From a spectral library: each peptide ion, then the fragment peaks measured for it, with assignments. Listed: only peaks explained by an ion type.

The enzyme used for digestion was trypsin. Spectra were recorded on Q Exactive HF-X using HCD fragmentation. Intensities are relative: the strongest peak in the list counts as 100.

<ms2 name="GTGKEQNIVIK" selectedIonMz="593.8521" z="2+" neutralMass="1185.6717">
<mz>129.104 130.088 131.083 147.115 159.079 186.126 198.090 240.101 242.190 258.112 260.201 326.187 358.177 359.270 414.720 455.232 473.242 486.306 514.816 565.342 584.847 586.404 714.468 715.347 828.431 843.505 909.489 927.501 1028.622 1040.588</mz>
<intensity>100 42 13 99 19 44 8 15 11 7 84 11 10 27 20 8 10 16 43 12 49 9 33 27 35 51 7 37 15 12</intensity>
<label>"y1-H2O" "y1-NH3" "a2" "y1" "b2" "int(GK)" "b3-H2O" "int(EQ-H2O)" "y2-H2O" "int(EQ)" "y2" "b4-H2O" "b7 2+" "y3" "b8 2+" "b5-H2O" "b5" "y8 2+" "y9 2+" "y10 2+" "p-H2O 2+" "y5" "y6" "b7" "b8" "y7" "b9-H2O" "b9" "y9" "b10"</label>
</ms2>
Est. probability: 99%

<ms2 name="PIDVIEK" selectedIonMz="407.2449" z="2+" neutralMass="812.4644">
<mz>102.057 129.104 130.088 147.115 183.152 211.147 258.148 276.159 326.176 389.246 425.245 603.343 716.429</mz>
<intensity>11 83 52 100 49 10 31 33 15 9 13 31 19</intensity>
<label>"Imm-E" "y1-H2O" "y1-NH3" "y1" "a2" "b2" "y2-H2O" "y2" "b3" "y3" "b4" "y5" "y6"</label>
</ms2>
Est. probability: 99%